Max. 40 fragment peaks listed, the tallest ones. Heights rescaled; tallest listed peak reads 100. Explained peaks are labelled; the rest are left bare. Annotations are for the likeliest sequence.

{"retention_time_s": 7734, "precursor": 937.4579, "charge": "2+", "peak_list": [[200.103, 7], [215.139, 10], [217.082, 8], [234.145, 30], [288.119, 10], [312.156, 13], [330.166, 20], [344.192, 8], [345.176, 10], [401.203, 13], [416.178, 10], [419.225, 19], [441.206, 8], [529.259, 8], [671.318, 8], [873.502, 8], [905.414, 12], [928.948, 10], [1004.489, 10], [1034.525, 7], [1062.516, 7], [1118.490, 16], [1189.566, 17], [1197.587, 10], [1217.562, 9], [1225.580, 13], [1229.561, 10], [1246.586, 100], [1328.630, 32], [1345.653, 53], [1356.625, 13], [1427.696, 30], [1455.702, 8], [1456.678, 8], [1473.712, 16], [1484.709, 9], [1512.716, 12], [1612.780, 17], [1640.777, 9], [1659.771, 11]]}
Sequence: no peptide assigned

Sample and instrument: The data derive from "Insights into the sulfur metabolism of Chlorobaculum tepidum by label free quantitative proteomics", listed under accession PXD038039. Taxon: Chlorobaculum tepidum TLS. Recorded for this sample: material: whole cell lysate; time: 40 hours post incubation. The digest was prepared with trypsin. For these spectra the fragmentation method was HCD.